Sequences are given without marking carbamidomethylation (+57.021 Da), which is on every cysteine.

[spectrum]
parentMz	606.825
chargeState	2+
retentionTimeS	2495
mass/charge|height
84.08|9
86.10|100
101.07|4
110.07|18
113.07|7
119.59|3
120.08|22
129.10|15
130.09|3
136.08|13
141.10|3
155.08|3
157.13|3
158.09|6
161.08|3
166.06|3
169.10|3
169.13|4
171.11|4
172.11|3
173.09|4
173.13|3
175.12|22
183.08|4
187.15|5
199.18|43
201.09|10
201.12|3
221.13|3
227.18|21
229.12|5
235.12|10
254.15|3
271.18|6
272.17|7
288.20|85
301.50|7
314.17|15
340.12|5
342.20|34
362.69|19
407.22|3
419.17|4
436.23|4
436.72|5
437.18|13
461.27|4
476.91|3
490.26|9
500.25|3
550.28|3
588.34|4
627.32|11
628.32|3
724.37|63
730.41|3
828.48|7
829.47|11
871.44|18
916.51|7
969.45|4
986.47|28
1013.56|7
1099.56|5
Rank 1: ILDFPHSDLR (0.99)
Modified residues: none
Chemical formula: C55H85N15O16
Monoisotopic mass: 1211.6299 Da
Bond coverage: 8 of 9
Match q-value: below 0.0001
Order not shown by the fragments: S7-D8
Explained peaks: 86.10 is imm(L/I), 288.20 is y2, 724.37 is y6, 199.18 is a2, 342.20 is b3, 986.47 is y8, 120.08 is imm(F), 175.12 is y1, 227.18 is b2, 362.69 is y6++, 110.07 is imm(H), 871.44 is y7, 314.17 is y5++, 437.18 is internal-PHSD, 627.32 is y5, 490.26 is y4, 271.18 is y2-NH3, 158.09 is y1-NH3, 340.12 is internal-HSD, 229.12 is internal-LD, 1099.56 is y9, 969.45 is y8-NH3, 436.23 is y7++, 550.28 is y9++, 201.12 is internal-LD-CO

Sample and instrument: The analysed material came from Streptomyces peucetius subsp. caesius. The protease here was trypsin. Tandem mass spectra were obtained on Q Exactive HF by means of HCD fragmentation.